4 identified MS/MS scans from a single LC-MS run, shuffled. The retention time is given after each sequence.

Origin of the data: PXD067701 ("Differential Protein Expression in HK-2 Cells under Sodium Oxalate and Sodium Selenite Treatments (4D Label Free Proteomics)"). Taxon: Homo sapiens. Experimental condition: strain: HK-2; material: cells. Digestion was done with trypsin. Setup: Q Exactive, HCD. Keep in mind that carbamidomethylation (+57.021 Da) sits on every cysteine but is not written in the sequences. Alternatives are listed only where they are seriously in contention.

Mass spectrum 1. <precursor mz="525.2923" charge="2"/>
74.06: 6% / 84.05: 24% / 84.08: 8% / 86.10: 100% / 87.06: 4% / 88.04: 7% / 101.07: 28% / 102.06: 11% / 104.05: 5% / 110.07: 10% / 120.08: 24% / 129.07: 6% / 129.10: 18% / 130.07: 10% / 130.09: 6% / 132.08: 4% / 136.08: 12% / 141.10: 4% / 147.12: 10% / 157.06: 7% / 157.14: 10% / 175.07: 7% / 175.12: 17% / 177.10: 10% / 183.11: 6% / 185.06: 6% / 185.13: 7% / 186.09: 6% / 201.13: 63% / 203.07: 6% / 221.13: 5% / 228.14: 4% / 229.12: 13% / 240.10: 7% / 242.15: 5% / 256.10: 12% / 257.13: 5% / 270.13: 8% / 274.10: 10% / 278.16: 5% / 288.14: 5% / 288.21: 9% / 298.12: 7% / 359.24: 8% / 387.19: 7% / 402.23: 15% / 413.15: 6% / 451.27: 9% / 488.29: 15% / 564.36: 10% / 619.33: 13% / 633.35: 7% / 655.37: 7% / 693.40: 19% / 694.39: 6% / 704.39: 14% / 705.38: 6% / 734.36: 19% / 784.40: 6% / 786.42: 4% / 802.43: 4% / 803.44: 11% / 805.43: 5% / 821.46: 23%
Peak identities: 84.05 imm E-H2O | 86.10 imm L/I | 88.04 a1 | 101.07 imm Q | 102.06 imm E | 136.08 imm Y | 175.12 y1 | 201.13 a2 | 229.12 b2 | 242.15 internal IQ | 288.21 y2 | 402.23 y6-H2O 2+ | 451.27 y3 | 564.36 y4 | 693.40 y5 | 803.44 y6-H2O | 821.46 y6
Candidate sequences:
1. DIQELYIR (0.99)
RT (min): 44.6

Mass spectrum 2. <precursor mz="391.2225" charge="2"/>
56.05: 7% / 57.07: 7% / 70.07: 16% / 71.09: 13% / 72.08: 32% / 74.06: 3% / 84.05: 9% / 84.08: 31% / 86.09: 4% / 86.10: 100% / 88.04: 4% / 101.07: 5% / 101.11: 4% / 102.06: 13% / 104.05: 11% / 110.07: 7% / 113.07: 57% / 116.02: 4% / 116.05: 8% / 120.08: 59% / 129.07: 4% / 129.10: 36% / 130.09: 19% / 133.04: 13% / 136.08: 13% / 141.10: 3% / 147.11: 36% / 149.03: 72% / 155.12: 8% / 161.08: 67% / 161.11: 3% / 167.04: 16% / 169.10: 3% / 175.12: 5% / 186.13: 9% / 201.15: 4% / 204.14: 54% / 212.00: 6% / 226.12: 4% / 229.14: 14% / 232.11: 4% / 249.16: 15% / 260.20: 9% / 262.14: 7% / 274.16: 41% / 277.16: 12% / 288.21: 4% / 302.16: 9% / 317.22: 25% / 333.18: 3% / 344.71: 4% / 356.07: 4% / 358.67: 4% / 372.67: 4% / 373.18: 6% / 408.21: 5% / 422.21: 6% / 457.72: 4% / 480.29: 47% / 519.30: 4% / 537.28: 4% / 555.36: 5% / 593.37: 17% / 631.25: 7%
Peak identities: 84.08 imm K-NH3 | 86.10 imm L/I | 101.11 imm K | 104.05 imm M | 129.10 y1-H2O | 130.09 y1-NH3 | 136.08 imm Y | 147.11 y1 | 161.08 a2 | 186.13 y2-H2O | 204.14 y2 | 249.16 internal IY-CO | 274.16 a3 | 277.16 internal IY | 302.16 b3 | 317.22 y3 | 480.29 y4 | 593.37 y5
Candidate sequences:
1. GMIYLGK (0.99)
RT (min): 32.3

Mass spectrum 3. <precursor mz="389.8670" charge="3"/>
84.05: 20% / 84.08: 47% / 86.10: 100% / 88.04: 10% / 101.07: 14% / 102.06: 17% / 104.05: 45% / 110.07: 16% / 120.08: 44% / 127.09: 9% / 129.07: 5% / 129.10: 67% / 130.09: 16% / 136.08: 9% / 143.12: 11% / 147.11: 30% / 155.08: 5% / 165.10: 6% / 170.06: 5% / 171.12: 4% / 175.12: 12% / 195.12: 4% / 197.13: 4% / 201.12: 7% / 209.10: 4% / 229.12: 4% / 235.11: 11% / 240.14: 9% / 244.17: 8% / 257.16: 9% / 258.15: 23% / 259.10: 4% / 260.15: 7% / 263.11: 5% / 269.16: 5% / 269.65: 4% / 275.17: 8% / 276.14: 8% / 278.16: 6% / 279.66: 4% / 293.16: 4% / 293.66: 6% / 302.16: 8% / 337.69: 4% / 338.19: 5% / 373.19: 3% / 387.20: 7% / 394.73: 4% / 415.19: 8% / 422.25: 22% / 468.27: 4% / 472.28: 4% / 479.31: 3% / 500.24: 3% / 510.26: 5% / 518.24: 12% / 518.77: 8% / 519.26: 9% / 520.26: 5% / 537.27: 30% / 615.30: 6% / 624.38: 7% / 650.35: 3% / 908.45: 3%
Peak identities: 84.05 imm E-H2O | 84.08 imm K-NH3 | 86.10 imm L/I | 88.04 imm D | 101.07 imm Q | 102.06 imm E | 104.05 imm M | 120.08 imm F | 129.10 y1-H2O | 130.09 y1-NH3 | 147.11 y1 | 235.11 internal DF-CO | 257.16 y2-H2O | 258.15 y2-NH3 | 259.10 internal EE | 260.15 b2 | 263.11 internal DF | 275.17 y2 | 276.14 internal FQ | 422.25 y3 | 510.26 y8-NH3 2+ | 518.24 b4 | 518.77 y8 2+ | 519.26 y4-H2O | 520.26 y4-NH3 | 537.27 y4 | 650.35 y5 | 908.45 y7
Candidate sequences:
1. MKEELDFQK (0.99)
RT (min): 19.8

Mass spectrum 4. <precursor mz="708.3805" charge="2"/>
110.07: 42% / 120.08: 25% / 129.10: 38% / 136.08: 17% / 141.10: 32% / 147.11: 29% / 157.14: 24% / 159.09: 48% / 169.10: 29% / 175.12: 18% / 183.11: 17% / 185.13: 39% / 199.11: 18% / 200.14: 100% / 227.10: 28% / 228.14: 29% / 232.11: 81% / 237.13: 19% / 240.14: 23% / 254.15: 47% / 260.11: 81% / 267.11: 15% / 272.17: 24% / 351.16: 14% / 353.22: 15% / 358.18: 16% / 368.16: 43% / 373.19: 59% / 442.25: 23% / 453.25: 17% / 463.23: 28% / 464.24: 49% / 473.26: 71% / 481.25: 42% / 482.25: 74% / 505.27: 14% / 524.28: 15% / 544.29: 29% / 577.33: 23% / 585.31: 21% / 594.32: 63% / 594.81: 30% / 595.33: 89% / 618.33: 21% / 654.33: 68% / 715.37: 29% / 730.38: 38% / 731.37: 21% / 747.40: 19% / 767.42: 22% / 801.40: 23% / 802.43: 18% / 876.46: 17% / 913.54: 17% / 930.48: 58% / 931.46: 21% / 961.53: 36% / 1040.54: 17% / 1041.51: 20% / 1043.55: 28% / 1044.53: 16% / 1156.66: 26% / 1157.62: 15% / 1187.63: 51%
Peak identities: 110.07 imm H | 129.10 y1-H2O | 136.08 imm Y | 147.11 y1 | 232.11 a2 | 260.11 b2 | 373.19 b3 | 442.25 y4 | 654.33 y6 | 767.42 y7 | 930.48 y8 | 1043.55 y9 | 1156.66 y10
Candidate sequences:
1. CVLIYIPDGHTK (0.99)
RT (min): 47.7